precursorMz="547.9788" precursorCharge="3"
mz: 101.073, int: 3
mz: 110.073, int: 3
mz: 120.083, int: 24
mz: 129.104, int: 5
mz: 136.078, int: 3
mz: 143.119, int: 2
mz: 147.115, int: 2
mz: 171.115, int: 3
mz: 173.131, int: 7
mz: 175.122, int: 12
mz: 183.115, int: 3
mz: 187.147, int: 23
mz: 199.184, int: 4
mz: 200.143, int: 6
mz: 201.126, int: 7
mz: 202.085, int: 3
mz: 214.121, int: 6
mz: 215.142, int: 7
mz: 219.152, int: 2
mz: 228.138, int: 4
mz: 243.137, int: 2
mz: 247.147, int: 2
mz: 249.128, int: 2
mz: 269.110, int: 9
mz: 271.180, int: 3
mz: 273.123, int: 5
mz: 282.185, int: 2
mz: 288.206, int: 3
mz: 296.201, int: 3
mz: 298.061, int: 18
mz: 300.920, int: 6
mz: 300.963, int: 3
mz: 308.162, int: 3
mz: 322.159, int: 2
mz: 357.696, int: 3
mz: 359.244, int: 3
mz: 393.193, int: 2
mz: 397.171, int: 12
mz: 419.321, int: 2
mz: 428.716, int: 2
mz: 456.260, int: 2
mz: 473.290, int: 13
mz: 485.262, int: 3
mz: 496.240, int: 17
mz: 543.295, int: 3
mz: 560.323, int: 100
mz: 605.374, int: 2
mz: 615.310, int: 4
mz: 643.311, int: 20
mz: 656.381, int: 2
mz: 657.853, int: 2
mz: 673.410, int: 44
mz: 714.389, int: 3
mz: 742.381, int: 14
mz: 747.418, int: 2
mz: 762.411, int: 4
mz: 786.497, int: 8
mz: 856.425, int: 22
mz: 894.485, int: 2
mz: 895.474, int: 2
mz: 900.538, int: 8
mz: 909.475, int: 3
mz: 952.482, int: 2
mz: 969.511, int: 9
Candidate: MHQVFVNLISNALR (confidence 0.99)
PTMs: none
Chemical formula: C73H120N22O19S
Calculated monoisotopic mass: 1640.8821 Da
Mass error: +19.8 ppm
Matched intensity: 78%
Backbone bonds with an ion: 12 of 13
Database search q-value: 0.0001
Fragment assignments: {"101.073": "Imm-Q", "110.073": "Imm-H", "120.083": "Imm-F", "173.131": "int IS-CO", "175.122": "y1", "183.115": "int IS-H2O", "200.143": "int QV-CO", "201.126": "int IS", "202.085": "int SN", "214.121": "int VN", "219.152": "int VF-CO", "228.138": "int QV", "247.147": "int VF", "269.110": "b2", "271.180": "y2-NH3", "273.123": "int SNA", "288.206": "y2", "322.159": "b5++", "359.244": "y3", "397.171": "b3", "428.716": "b7++", "456.260": "y4-NH3", "473.290": "y4", "485.262": "b8++", "496.240": "b4", "543.295": "y5-NH3", "560.323": "y5", "643.311": "b5", "656.381": "y6-NH3", "673.410": "y6", "714.389": "a6", "742.381": "b6", "747.418": "y13-NH3++", "786.497": "y7", "856.425": "b7", "900.538": "y8", "952.482": "b8-NH3", "969.511": "b8"}

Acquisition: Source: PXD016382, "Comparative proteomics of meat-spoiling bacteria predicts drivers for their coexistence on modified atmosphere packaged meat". Experimental condition: material: bacterial cells; medium: meat simulation medium; time: exponential growth phase. The sample was digested using trypsin. The peptide ions were fragmented by HCD; the mass spectrometer was Q Exactive HF-X.